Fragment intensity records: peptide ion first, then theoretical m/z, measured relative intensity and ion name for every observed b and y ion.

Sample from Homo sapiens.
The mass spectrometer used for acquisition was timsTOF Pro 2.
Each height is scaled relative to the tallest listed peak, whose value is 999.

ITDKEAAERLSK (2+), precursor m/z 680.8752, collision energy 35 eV
458.261;752 <b4>
503.330;999 <y4>
587.304;637 <b5>
632.373;460 <y5>
703.410;760 <y6>
729.378;592 <b7>
774.447;778 <y7>
903.489;433 <y8>
1014.521;442 <b9>
1031.584;495 <y9>
1146.611;575 <y10>

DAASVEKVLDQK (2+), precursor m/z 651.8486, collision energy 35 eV
275.171;564 <y2>
345.140;252 <b4>
390.198;231 <y3>
444.209;284 <b5>
503.282;309 <y4>
573.251;378 <b6>
602.351;252 <y5>
701.346;333 <b7>
730.446;272 <y6>
800.415;735 <b8>
859.488;353 <y7>
913.499;244 <b9>
958.557;300 <y8>
1028.526;999 <b10>
1045.589;175 <y9>
1116.626;203 <y10>
1156.584;219 <b11>

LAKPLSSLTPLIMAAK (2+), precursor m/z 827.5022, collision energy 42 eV
313.223;940 <b3>
410.276;831 <b4>
420.228;999 <y4>
523.360;518 <b5>
533.312;715 <y5>
610.392;751 <b6>
646.396;663 <y6>
697.424;489 <b7>
743.448;430 <y7>
810.508;853 <b8>
844.496;321 <y8>
911.556;328 <b9>
957.580;860 <y9>
1044.612;284 <y10>
1121.693;547 <b11>
1131.644;430 <y11>
1234.777;241 <b12>
1244.728;751 <y12>
1341.781;693 <y13>
1365.817;226 <b13>